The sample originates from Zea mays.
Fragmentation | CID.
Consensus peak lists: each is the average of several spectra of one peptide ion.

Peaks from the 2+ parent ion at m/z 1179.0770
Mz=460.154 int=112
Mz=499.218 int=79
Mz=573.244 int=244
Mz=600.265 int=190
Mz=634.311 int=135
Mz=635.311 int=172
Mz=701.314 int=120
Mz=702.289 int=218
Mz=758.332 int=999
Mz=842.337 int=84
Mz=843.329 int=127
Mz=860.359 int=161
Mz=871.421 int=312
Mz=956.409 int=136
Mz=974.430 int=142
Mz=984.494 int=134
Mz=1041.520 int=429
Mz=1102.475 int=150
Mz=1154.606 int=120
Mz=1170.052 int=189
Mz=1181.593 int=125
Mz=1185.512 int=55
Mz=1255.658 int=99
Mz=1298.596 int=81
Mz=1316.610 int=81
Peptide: NTDEIESALETLGLIGTTSQGAH - 0.99
Modified residues: none
Formula: C98H161N27O40
Share of listed intensity explained: 88%
Backbone bonds with an ion: 13 of 22
Residues the ladder does not order: N1-E4, S7-A8, L9-E10, S19-H23
Fragment ions:
758.33 y8
1041.52 y11
871.42 y9
573.24 b5
702.29 b6
600.27 y6
1170.05 p-H2O²⁺
860.36 b8
1102.48 b10
956.41 b9-NH3
984.49 y10
843.33 b8-NH3
701.31 y7
1154.61 y12
460.15 b4
1255.66 y13
842.34 b8-H2O
1298.60 b12-H2O
1316.61 b12
499.22 y5
1185.51 b11-H2O